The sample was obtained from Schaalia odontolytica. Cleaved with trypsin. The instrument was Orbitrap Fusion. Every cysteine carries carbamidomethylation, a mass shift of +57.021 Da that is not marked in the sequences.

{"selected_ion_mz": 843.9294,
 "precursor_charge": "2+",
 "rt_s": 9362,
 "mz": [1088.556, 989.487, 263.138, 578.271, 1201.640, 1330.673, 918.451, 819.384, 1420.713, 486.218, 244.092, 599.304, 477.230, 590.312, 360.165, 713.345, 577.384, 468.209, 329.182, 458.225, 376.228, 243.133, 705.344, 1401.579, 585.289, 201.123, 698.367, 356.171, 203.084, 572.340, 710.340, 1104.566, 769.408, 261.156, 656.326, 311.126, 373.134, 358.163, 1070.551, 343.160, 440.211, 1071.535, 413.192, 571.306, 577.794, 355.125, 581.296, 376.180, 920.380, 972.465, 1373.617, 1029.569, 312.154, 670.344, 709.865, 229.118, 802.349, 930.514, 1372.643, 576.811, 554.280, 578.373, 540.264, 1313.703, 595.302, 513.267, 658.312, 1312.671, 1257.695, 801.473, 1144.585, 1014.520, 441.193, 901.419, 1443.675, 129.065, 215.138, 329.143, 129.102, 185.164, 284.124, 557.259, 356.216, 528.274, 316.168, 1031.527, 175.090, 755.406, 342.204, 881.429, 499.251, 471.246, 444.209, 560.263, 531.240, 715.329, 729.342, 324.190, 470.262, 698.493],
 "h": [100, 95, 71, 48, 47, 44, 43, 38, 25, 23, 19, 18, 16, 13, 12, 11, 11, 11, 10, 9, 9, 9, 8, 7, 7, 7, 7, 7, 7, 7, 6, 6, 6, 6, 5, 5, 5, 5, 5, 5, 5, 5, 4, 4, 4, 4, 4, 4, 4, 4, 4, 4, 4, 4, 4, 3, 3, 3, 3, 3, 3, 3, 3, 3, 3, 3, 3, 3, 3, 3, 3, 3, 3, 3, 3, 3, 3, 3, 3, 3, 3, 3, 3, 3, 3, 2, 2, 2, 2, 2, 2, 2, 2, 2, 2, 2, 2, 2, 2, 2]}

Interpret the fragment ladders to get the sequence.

The 2+ precursor ion, m/z 843.9294, has neutral mass 1685.844 Da.

y series from the C-terminal end, starting value H2O + H+ (19.018):
y2 261.156: +242.138 = a gap, perhaps E + L/I, or K + N
y3 376.180: +115.024 = D
y4 477.230: +101.050 = T
y5 590.312: +113.082 = L/I
y6 705.344: +115.032 = D
y7 819.384: +114.040 = N
y8 918.451: +99.067 = V
y9 989.487: +71.036 = A
y10 1088.556: +99.069 = V
y11 1201.640: +113.084 = L/I
y12 1330.673: +129.033 = E
Gap from the last y ion to MH+: 356.18 = unidentified residues

Stepping through the b ions from the N-terminus, beginning from a proton (1.007):
b? 129.065: +128.058 = a gap, perhaps Q, or A + G
b? 244.092: +115.027 = D
b? 486.218: +242.126 = a gap, perhaps E + L/I, or K + N
b? 599.304: +113.086 = L/I
b? 698.367: +99.063 = V
b? 769.408: +71.041 = A

The complement of y 1330.673 lies 113.09 from b 244.092: L/I

Result: <gap 128.058>DLELVAVNDLTD<gap 242.138>, incomplete where a mass is shown. L is written for L/I.

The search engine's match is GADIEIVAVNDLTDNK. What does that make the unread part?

128.058 = GA (calculated 128.059)
242.138 = NK (calculated 242.138)
The whole peptide comes to 1685.847 Da, against 1685.844 measured.

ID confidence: 0.99
Fragment annotation:
- 1088.556: y10
- 989.487: y9
- 1201.640: y11
- 1330.673: y12
- 918.451: y8
- 819.384: y7
- 486.218: b5
- 244.092: b3
- 599.304: b6
- 477.230: y4
- 590.312: y5
- 468.209: b5-18
- 458.225: a5
- 243.133: int. IE
- 705.344: y6
- 201.123: int. DI-28
- 698.367: b7
- 769.408: b8
- 261.156: y2
- 358.163: int. DIE
- 1070.551: y10-18
- 343.160: int. NDL
- 1071.535: y10-17
- 571.306: a6
- 581.296: b6-18
- 376.180: y3
- 972.465: y9-17
- 229.118: int. DI
- 802.349: y7-17
- 1312.671: y12-18
- 901.419: y8-17
- 129.065: b2
- 215.138: int. LT
- 329.143: int. VND
- 129.102: y1-18
- 356.216: int. IEI
- 342.204: int. EIV
- 471.246: int. DIEI
- 444.209: int. NDLT
- 324.190: int. EIV-18